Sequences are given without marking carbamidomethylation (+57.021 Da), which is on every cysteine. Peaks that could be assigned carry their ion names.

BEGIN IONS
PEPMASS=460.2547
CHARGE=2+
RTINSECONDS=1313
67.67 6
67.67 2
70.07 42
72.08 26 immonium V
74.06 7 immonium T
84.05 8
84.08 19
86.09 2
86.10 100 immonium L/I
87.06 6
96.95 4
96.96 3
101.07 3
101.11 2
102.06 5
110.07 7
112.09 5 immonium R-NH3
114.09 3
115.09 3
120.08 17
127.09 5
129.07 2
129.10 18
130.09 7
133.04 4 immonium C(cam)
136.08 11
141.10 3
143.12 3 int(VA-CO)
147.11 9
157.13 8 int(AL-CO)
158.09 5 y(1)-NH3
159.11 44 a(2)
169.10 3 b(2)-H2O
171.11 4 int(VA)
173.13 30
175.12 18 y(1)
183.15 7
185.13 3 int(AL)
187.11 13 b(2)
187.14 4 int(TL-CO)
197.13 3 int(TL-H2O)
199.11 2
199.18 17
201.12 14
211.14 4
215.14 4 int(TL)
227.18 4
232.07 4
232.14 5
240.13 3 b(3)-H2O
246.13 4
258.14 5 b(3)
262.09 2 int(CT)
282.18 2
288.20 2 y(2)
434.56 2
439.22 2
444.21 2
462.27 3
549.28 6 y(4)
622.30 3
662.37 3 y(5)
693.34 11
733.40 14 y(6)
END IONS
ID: SVALCTLR
Match probability: 0.99
Elemental formula: C38H70N12O12S
Precursor error: -0.9 ppm
Cleavages seen: 5 of 7
Precursor neutral mass: 918.495 Da

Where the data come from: The protease used was trypsin. Dissociation method: HCD.